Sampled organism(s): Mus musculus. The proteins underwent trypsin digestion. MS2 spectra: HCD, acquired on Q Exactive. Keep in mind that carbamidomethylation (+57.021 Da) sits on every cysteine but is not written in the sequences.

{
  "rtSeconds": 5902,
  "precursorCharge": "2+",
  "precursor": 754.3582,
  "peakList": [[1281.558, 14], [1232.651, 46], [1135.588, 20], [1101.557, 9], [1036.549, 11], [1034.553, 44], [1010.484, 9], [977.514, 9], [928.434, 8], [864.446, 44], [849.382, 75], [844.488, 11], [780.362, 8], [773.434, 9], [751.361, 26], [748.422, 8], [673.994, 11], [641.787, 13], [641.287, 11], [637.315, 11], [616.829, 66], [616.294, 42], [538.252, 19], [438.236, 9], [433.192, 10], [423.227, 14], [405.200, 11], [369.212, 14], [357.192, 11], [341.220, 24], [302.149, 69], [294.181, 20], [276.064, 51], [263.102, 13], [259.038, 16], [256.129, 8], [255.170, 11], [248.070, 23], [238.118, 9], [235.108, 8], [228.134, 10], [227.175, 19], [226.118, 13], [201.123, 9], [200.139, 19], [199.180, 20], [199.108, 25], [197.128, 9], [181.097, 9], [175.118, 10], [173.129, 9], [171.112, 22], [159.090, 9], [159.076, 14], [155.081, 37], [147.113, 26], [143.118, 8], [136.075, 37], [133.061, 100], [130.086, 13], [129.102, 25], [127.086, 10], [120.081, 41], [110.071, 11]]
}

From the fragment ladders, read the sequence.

Precursor neutral mass is 1506.702 Da (m/z 754.3582, charge state 2+).

y-ion ladder, read starting at the C-terminus, from H2O plus a proton (19.018):
y1 147.113: +128.095 = K
y2 294.181: +147.068 = F
y3 423.227: +129.046 = E
y4 538.252: +115.025 = D
y5 637.315: +99.063 = V
y6 751.361: +114.046 = N
y7 864.446: +113.085 = L/I
y9 1034.553: +170.107 = a gap that may be A + V, or G + L/I (this step gives no order)
y10 1135.588: +101.035 = T
y11 1232.651: +97.063 = P
Taking the last y ion from MH+ leaves 275.06 = a gap that may be C(+57.02) + D (this step gives no order)

Result: [gap 275.06]PT[gap 170.107]LNVDEFK, incomplete where a mass is shown. L is written for L/I.

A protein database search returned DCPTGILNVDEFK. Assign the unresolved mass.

275.06: DC[+57.0215], 275.058 by calculation
170.107: GI, 170.106 by calculation
The whole peptide comes to 1506.702 Da, against 1506.702 measured.

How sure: near certain, 99%
Peak labels: 147.113 [y1], 294.181 [y2], 423.227 [y3], 538.252 [y4], 637.315 [y5], 751.361 [y6], 864.446 [y7], 1034.553 [y9], 1135.588 [y10], 1232.651 [y11], 616.829 [y11^2], 276.064 [b2], 129.102 [y1-H2O], 130.086 [y1-NH3], 248.070 [a2], 238.118 [int. PTG-H2O], 256.129 [int. PTG], 341.220 [int. ILN], 369.212 [int. PTGI], 120.081 [imm. F]